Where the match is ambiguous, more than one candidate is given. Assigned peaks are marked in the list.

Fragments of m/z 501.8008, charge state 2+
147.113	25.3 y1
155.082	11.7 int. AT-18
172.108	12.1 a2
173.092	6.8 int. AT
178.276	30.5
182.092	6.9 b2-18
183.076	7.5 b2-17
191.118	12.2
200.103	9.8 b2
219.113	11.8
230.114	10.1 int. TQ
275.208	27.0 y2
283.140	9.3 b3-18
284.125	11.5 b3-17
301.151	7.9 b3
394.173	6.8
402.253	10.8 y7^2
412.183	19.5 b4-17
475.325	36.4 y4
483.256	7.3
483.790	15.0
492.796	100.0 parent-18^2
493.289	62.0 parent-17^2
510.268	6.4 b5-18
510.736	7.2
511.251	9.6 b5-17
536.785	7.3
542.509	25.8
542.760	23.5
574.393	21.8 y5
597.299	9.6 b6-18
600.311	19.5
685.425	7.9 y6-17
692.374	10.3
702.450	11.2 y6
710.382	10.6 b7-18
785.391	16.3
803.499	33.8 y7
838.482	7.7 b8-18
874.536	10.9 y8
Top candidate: QATQVSIKK
Est. probability: 99%
Molecular formula: C43H79N13O14
Precursor mass error: +0.1 ppm
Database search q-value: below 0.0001
Protein match: Breast cancer type 2 susceptibility protein (BRCA2, P51587)
Protein's organism: Homo sapiens
Stretches of unproven order: S6-I7

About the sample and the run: Species listed for the study: Homo sapiens and Mus musculus. The sample: genotype: JMJD5 catalytically dead mutant. For digestion, trypsin was used. For these measurements the instrument was Orbitrap Fusion Lumos and fragmentation was done by HCD.